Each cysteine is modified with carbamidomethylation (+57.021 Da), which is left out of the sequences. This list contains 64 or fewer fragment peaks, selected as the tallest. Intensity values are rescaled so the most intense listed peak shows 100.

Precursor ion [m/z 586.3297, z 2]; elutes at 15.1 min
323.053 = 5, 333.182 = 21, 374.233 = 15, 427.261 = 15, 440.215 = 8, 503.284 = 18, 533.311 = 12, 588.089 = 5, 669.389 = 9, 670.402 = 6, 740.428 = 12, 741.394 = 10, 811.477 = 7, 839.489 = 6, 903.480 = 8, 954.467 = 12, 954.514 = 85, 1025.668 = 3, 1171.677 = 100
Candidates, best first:
1. RLHYVAVDAK (prob. 0.90)
Formula: C53H86N16O14
Error: -5.2 ppm
Cleavages seen: 4 of 9
Organism: Brucella abortus
Neutral mass: 1170.645 Da
Peak assignments: b8 954.514; y3 333.182; y5 503.284; b6 740.428; b5 669.389; b7 839.489

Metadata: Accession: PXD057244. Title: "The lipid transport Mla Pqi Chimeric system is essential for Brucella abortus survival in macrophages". The sample was taken from Brucella abortus. The sample: material: cell lysate; extract: Strep-tag affinity pull-down of MpcA (MagStrep XT beads). For digestion, trypsin was used. Instrument for these spectra: timsTOF Pro.